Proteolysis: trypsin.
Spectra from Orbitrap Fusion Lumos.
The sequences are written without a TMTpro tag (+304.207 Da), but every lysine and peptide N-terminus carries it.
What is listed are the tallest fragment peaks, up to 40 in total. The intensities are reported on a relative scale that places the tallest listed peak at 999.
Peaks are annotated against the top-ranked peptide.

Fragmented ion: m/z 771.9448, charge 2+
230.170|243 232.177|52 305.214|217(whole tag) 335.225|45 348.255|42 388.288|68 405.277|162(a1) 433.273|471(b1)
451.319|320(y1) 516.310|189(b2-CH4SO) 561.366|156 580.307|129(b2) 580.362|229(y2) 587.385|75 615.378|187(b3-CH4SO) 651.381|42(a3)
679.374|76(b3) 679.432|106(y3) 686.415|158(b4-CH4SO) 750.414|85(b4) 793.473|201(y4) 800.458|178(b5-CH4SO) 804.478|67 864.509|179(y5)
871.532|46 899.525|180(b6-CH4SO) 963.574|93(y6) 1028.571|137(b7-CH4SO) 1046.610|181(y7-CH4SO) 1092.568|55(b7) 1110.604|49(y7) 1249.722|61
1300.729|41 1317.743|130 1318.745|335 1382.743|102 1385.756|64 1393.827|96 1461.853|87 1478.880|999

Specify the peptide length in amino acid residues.
The peptide has 8 residues.

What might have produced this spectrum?
QM[+15.9949]VANVEK
Confidence: 99%
Not ruled out: nothing close

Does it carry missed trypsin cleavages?
Count: 0.

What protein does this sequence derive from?
Vesicle transport through interaction with t-SNAREs homolog 1A (Vti1a, O89116), residues 36 to 43; it is shared, with other genes numbering 1.

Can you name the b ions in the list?
b1, b2, b3, b4 and b7.